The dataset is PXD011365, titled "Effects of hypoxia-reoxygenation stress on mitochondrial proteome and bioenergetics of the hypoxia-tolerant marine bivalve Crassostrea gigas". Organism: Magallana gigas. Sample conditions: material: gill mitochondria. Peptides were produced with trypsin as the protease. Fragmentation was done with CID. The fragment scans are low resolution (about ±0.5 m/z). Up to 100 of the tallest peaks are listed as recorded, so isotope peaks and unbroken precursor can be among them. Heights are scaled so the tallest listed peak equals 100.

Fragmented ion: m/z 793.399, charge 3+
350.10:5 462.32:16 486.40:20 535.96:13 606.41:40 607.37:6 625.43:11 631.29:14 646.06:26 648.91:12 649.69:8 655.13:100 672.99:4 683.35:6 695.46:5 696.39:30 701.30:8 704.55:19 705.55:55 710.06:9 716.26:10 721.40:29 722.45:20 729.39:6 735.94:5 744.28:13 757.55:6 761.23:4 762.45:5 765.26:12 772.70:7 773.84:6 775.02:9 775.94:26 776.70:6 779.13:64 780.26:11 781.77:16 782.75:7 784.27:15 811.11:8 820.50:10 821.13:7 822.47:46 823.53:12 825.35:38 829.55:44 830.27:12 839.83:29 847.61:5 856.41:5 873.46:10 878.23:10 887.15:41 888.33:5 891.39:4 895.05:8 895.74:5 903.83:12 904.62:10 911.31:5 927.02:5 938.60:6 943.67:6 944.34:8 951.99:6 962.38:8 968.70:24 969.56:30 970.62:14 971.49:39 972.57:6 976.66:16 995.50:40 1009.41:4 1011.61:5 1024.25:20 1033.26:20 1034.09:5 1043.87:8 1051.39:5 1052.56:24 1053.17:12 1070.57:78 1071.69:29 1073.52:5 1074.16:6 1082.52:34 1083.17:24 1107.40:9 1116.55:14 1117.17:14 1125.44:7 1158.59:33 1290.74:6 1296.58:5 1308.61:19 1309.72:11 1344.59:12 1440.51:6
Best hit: TLVEEEGGRVPELFTDPAYQK
Probability: 0.99
Not ruled out: none found
Elemental formula: C106H164N26O36
Neutral mass: 2377.175 Da
Peak labels:
655.13,y11^2
1070.57,b10
779.13,b14^2
705.55,b13^2
822.47,y7
829.55,b15^2
887.15,b16^2
606.41,y5
971.49,b9
1082.52,y9 or y19^2
969.56,y8
839.83,y15^2
1071.69,b10+i
721.40,y6
646.06,y11-H2O^2 or y17^3
1052.56,b19^2 or b10-H2O
968.70,y17^2
1033.26,y18^2
486.40,b9^2
704.55,y12^2
1308.61,y11
1116.55,b20^2
970.62,y8+i
535.96,b10^2
648.91,b12^2
823.53,y7+i
1309.72,y11+i
820.50,b15-H2O^2
701.30,b6
895.05,y16-H2O^2
811.11,y14^2
972.57,b9+i
607.37,y5+i
683.35,b6-H2O
1296.58,b12
695.46,y12-H2O^2